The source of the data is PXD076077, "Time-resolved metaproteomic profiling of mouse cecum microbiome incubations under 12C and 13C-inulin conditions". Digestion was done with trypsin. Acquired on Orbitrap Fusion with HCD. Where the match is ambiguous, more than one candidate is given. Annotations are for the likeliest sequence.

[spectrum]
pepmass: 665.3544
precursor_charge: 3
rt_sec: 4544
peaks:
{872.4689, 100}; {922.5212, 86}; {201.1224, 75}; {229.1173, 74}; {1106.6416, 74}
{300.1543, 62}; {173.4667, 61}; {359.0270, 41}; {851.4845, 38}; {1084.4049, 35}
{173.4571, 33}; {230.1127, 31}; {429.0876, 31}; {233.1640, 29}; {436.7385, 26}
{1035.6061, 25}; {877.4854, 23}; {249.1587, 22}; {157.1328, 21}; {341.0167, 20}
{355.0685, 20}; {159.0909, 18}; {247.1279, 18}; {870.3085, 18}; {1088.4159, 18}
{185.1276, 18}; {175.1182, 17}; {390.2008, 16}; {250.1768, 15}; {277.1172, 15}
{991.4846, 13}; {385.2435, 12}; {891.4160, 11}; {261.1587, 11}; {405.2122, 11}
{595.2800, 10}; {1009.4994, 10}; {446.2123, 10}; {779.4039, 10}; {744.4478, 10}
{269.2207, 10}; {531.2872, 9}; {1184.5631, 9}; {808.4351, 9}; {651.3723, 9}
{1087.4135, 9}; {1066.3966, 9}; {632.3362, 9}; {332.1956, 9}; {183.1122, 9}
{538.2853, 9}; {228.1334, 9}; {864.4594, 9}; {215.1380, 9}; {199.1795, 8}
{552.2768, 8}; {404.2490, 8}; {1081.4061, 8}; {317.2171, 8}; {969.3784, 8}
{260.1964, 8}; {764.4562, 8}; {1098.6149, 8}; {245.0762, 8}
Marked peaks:
y2	260.1964
y3	317.2171
y4	404.2490
y8	872.4689
y8^2	436.7385
b3	405.2122
b4	552.2768
b8	1009.4994
b7-17	891.4160
b8-18	991.4846
a2	249.1587
ID: YLQFIENTLPEELSGIK (very likely, 90%)
Mods: none
Theoretical neutral mass: 1993.0408 Da
Precursor mass error: +0.3 ppm
Intensity explained: 16%
Backbone bonds with an ion: 7 of 16
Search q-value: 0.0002
Precursor neutral mass: 1993.041 Da
Stretches of unproven order: Y1-Q3, I5-T8, P10-L13, I16-K17